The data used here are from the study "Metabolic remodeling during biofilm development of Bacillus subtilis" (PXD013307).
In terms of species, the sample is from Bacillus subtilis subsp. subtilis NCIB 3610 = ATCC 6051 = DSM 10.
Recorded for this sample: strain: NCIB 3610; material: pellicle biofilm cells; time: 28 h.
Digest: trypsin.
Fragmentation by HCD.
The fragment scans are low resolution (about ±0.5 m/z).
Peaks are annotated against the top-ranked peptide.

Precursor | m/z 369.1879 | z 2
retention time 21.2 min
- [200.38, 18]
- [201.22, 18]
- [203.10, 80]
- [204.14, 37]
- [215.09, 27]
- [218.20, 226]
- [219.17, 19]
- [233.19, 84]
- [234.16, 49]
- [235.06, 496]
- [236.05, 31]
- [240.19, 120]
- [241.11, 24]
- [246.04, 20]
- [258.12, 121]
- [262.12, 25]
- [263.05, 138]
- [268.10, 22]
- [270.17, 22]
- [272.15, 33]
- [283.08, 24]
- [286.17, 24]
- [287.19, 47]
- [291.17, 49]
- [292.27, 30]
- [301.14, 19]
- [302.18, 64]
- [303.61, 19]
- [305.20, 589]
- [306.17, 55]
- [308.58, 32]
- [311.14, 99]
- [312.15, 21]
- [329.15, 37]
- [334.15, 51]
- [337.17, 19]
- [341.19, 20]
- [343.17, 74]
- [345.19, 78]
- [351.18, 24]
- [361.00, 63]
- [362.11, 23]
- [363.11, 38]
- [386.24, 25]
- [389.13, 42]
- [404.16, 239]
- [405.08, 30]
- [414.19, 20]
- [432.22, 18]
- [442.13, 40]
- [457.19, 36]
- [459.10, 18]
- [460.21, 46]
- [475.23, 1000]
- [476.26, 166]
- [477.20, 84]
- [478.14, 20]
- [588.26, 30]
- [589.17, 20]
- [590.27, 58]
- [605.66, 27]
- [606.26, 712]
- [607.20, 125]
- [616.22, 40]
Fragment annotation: 218.20 -> y2; 305.20 -> y3; 404.16 -> y4; 203.10 -> y4(2+); 475.23 -> y5; 606.26 -> y6; 263.05 -> b2; 334.15 -> b3; 386.24 -> y4-18; 588.26 -> y6-18; 235.06 -> a2; 405.08 -> y4 isotope; 476.26 -> y5 isotope; 607.20 -> y6 isotope
Candidate sequences: {"MMAVSAK": "99%"}
Modified residues: none; Calculated monoisotopic mass: 736.3612 Da; Intensity explained: 66%; Cleavages seen: 5 of 6; From protein: N5-carboxyaminoimidazole ribonucleotide synthase (purK, P12045); Protein's organism: Bacillus subtilis; Residues the ladder does not order: A6-K7